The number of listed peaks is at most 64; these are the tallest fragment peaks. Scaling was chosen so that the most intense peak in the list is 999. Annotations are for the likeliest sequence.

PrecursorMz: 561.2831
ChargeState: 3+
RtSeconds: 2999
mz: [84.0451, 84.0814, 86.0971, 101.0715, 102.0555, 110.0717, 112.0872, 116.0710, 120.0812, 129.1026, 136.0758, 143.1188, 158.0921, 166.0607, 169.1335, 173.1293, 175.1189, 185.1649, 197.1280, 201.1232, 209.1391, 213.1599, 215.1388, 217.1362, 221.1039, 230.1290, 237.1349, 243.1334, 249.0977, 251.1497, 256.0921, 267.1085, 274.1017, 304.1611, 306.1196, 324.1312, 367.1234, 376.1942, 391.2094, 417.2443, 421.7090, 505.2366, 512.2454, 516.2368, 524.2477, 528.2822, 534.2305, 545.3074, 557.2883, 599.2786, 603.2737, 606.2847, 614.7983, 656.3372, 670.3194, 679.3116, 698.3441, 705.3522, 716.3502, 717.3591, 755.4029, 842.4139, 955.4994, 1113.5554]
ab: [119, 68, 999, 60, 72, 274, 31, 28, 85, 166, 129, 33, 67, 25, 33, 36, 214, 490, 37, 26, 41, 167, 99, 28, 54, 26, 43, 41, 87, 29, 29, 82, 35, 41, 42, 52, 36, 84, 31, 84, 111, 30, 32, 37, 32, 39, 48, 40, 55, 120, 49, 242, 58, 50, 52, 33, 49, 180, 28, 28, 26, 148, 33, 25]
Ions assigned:
175.1189  y1 +R
512.2454  y4 +SSY
599.2786  y5 +S
698.3441  y6 +V
656.3372  b5
755.4029  b6 +V
158.0921  y1-NH3
376.1942  y7-H2O++
101.0715  a1
84.0451  immonium E-H2O
86.0971  immonium L/I
102.0555  immonium E
112.0872  immonium R-NH3
136.0758  immonium Y
Hits:
1. QIREEVASAVSSSYR [0.90]
Modified residues: none | Elemental formula: C70H116N22O26 | Calculated monoisotopic mass: 1680.8431 Da | Bonds covered: 6 of 14 | Protein match: Microtubule associated protein 6 (MAP6, A0ABI7ZTN6) | Taxon: Felis catus | Observed mass: 1680.827 Da

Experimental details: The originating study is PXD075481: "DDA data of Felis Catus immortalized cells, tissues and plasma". The sample under study is from Felis catus. Peptides were generated by digestion with trypsin. For these measurements the instrument was Q Exactive HF and fragmentation was done by HCD.